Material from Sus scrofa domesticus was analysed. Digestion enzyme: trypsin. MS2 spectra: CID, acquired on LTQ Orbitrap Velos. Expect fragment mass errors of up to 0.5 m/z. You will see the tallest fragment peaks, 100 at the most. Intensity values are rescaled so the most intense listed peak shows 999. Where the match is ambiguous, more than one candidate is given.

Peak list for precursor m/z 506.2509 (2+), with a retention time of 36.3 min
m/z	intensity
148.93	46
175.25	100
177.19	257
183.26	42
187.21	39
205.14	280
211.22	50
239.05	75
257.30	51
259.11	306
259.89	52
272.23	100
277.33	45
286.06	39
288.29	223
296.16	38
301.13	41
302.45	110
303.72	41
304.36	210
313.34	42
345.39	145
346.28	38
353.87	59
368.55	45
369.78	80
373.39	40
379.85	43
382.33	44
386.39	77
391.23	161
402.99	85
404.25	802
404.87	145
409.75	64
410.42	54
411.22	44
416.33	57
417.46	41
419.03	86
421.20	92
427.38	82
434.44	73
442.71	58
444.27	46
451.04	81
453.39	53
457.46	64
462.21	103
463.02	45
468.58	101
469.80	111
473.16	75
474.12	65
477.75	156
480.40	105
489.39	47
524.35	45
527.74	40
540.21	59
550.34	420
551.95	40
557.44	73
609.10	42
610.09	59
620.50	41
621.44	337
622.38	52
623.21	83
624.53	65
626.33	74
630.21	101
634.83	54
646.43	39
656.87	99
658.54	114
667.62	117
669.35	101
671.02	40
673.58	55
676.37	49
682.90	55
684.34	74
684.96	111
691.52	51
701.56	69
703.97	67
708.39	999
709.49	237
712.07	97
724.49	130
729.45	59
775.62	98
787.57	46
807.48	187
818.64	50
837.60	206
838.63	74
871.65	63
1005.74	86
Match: GFVSADM[Oxidation]IR
Conf.: confident, 99%
Mods: oxidation on M7
Calculated mass: 1010.4855 Da
Precursor mass error: +1.7 ppm
Explained intensity: 47%
Bond coverage: 7 of 8
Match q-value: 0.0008
Precursor neutral mass: 1010.487 Da
Peaks accounted for:
708.39	y6
404.25	y7^2
550.34	y4
621.44	y5
205.14	b2
177.19	a2
709.49	y6+i
288.29	y2
304.36	b3
837.60	b8
807.48	y7
391.23	b4
477.75	y8^2
724.49	b7
462.21	b5
175.25	y1
838.63	b8+i
622.38	y5+i
444.27	b5-H2O
187.21	b2-H2O